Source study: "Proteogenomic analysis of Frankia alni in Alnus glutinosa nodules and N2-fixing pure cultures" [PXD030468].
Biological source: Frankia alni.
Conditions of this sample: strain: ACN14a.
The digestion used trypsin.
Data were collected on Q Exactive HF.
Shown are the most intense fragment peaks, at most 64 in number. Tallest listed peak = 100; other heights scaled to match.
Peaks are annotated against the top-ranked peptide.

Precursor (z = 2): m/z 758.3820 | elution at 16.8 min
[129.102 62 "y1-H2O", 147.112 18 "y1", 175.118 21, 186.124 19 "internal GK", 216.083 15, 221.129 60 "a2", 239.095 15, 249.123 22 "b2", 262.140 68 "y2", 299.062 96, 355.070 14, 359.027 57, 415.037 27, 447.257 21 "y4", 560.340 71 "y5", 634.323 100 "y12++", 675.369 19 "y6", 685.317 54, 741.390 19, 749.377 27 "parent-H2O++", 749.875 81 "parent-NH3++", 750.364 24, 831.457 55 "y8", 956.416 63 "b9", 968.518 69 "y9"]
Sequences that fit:
- TFNGQHGVDLGKDK | 99%
Molecular formula: C65H102N20O22
Monoisotopic mass: 1514.7478 Da
Precursor error: +1.1 ppm
Explained intensity: 69%
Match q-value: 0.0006
Taxon: Frankia alni
Stretches of unproven order: T1-F2, N3-Q5, G7-V8, G11-K12